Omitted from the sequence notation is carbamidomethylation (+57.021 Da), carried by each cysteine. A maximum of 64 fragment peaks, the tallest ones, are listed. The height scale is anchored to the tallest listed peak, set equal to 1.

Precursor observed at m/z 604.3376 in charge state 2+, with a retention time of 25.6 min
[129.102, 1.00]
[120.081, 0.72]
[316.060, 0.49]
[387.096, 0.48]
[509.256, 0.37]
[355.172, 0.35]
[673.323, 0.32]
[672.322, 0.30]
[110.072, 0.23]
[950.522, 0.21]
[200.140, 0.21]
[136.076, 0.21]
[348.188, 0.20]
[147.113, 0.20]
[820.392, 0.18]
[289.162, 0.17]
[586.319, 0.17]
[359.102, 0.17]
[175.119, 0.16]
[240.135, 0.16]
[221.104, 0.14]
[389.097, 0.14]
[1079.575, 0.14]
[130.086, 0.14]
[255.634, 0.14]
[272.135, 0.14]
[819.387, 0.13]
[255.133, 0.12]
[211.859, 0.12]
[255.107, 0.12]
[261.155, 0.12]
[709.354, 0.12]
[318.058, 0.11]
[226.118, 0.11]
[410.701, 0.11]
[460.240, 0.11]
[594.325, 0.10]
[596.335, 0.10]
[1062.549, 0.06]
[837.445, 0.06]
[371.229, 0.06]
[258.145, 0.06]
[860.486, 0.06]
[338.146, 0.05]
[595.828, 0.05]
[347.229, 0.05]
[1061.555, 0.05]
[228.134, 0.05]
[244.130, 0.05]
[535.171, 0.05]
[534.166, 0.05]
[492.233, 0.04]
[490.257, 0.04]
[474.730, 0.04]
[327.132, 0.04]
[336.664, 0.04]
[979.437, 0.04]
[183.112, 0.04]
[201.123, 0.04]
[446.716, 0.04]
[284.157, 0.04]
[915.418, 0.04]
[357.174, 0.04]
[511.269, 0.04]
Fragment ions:
147.113 → y(1)
261.155 → y(2)
348.188 → y(3)
594.325 → y(5)
709.354 → y(6)
837.445 → y(7)
950.522 → y(8)
1079.575 → y(9)
258.145 → b(2)
371.229 → b(3)
860.486 → b(7)
1061.555 → b(9)
129.102 → y(1)-H2O
130.086 → y(1)-NH3
244.130 → y(2)-NH3
1062.549 → y(9)-NH3
240.135 → b(2)-H2O
596.335 → b(5)-H2O
595.828 → precursor-NH3^2
120.081 → Imm-F
Peptide matches:
1. KELKDFVSNK: high
Share of listed intensity explained: 38%
Cleavages seen: 8 of 9
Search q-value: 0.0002
Protein match: Glycine reductase complex component C subunit beta (Protein PC beta) (grdC, Q185M4)
Protein positions: 407-416
Organism: Clostridioides difficile
Measured neutral mass: 1206.661 Da
Order not shown by the fragments: F6-V7

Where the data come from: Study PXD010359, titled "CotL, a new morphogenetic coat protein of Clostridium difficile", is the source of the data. The sample comes from Clostridioides difficile 630. Sample details: strain: 630; material: spores; extract: total spore proteins, urea 8 M. Protein digestion was performed with trypsin. The measurements used Q Exactive HF as the mass spectrometer and HCD for fragmentation.